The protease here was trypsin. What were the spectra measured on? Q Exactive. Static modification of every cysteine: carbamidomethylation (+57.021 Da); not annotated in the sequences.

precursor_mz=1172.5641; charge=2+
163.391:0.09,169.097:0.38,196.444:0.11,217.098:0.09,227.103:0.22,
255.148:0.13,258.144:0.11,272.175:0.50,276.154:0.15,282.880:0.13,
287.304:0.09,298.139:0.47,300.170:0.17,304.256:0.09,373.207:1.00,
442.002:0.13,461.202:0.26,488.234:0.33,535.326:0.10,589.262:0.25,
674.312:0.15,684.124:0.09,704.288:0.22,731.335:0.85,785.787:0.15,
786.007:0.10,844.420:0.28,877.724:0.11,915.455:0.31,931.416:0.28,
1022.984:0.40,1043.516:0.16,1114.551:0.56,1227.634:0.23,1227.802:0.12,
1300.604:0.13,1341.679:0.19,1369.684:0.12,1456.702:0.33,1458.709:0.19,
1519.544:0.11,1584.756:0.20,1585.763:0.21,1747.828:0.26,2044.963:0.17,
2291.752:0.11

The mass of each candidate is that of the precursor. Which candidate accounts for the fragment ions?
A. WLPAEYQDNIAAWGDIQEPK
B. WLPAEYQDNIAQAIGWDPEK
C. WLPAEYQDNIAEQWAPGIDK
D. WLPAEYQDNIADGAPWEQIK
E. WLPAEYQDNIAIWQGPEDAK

The answer is B. A count of matched b and y ions gives 11 for A, 17 for B, 10 for C, 10 for D and 10 for E.

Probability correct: 99%
Fragment ions: 276.154 = y2, 373.207 = y3, 488.234 = y4, 674.312 = y5, 731.335 = y6, 844.420 = y7, 915.455 = y8, 1043.516 = y9, 1114.551 = y10, 1227.634 = y11, 1341.679 = y12, 1456.702 = y13, 1584.756 = y14, 1747.828 = y15, 2044.963 = y18, 1022.984 = y18^2, 300.170 = b2, 258.144 = y2-H2O, 272.175 = a2, 169.097 = int. PA, 227.103 = int. PE, 298.139 = int. PAE, 461.202 = int. PAEY, 589.262 = int. PAEYQ, 704.288 = int. PAEYQD, 1585.763 = y14 iso1